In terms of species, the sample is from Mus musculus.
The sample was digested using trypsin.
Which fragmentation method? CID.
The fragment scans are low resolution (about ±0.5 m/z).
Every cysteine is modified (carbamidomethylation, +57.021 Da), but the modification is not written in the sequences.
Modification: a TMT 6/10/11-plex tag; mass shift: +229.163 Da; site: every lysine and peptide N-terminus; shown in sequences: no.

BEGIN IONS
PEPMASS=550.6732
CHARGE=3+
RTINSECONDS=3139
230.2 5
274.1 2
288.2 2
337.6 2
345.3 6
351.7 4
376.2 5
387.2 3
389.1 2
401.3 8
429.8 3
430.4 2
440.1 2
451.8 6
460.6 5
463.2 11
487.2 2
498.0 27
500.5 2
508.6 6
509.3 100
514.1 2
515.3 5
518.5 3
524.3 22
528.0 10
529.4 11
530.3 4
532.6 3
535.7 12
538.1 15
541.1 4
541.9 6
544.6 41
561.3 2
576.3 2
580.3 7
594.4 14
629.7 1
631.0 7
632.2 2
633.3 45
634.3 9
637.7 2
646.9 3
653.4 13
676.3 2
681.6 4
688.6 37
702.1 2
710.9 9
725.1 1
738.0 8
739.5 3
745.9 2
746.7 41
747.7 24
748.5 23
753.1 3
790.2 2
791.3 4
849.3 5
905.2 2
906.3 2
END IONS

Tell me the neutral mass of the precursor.
Neutral mass = 3 × (m/z − 1.00728) = 1648.998 Da.

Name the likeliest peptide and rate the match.
1. DKVTDGISK	0.99

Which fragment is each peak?
  509.3 b5++
  633.3 y4
  544.6 parent-H2O+++
  538.1 b6++
  594.4 b7++
  653.4 y8++
  463.2 y2
  634.3 y4 isotope
  401.3 b3++
  345.3 b1
  451.8 b4++
  849.3 y6
  376.2 y1
  351.7 b2++